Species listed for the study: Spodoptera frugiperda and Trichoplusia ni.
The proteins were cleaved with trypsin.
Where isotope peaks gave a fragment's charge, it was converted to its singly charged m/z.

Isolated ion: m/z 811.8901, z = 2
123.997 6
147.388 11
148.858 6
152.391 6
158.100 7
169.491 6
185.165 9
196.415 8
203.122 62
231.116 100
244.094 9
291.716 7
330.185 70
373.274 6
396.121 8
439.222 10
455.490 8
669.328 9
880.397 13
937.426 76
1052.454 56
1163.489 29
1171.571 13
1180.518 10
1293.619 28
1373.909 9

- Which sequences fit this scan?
  #1 MVVIQDGPNTEYEK: 0.99

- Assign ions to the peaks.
  m/z 203.122: a2
m/z 231.116: b2
m/z 244.094: QD internal
m/z 330.185: b3
m/z 439.222: y3
m/z 669.328: b6-NH3
m/z 880.397: y7
m/z 937.426: y8
m/z 1052.454: y9
m/z 1163.489: y10-NH3
m/z 1180.518: y10
m/z 1293.619: y11